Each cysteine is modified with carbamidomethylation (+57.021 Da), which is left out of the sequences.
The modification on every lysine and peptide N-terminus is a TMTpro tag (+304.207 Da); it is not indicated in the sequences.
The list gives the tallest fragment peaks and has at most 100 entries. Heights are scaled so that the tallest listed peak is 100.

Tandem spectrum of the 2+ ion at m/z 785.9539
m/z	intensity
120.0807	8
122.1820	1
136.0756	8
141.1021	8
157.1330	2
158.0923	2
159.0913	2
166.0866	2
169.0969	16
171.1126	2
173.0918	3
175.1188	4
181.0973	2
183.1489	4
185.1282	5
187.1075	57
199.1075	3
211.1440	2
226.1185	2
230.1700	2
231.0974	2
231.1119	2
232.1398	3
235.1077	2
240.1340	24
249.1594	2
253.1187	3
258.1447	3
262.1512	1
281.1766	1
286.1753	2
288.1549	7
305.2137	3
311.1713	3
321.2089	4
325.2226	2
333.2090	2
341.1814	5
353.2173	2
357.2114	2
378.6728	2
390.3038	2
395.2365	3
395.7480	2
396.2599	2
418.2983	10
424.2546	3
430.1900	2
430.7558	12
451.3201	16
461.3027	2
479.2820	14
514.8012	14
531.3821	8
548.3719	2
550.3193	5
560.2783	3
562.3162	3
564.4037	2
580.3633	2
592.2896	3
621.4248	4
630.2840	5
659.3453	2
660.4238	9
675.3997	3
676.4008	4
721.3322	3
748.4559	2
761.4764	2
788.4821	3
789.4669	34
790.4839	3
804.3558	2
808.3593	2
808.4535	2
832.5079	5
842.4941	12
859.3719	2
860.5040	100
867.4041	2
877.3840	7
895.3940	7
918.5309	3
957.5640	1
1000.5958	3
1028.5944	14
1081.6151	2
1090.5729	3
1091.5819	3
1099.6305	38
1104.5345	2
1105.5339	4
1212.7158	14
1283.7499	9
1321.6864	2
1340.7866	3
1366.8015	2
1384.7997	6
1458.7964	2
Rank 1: IIEEAPAAIATPA
Est. probability: 0.99
Chemical formula: C65[13C]7H120N14[15N]2O22; Calculated mass: 1569.8939 Da; Share of listed intensity explained: 64%; Bond coverage: 11 of 12; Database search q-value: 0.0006; Source protein: Acetyl-CoA carboxylase 1 (Acaca, Q5SWU9); Organism: Mus musculus; Measured neutral mass: 1569.893 Da; Stretches of unproven order: P12-A13
Peak identities:
b5: 860.5040
y2: 187.1075
b8: 1099.6305
b4: 789.4669
internal-APA: 240.1340
y2-H2O: 169.0969
b7: 1028.5944
b9: 1212.7158
b5-H2O: 842.4941
b1: 418.2983
b10: 1283.7499
b3: 660.4238
b2: 531.3821
y3: 288.1549
b11: 1384.7997
a5: 832.5079
internal-AI: 185.1282
y4-H2O: 341.1814
internal-AT: 173.0918
internal-PAAIA: 424.2546
internal-APAA: 311.1713
a7: 1000.5958
tag ion: 305.2137
internal-TP: 199.1075
internal-PAAI: 353.2173
internal-AI-CO: 157.1330
internal-TP-CO: 171.1126
a4: 761.4764
internal-TP-H2O: 181.0973
internal-IAT: 286.1753
b8-H2O: 1081.6151
a1: 390.3038
internal-AIAT: 357.2114
b6: 957.5640

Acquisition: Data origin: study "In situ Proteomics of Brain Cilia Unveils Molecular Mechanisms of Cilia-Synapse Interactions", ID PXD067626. In terms of species, the sample is from Mus musculus. Sample conditions: extract: streptavidin-enriched biotinylated proteins; fraction: fraction 2. Digestion protease: trypsin. Precursor fragmentation: HCD.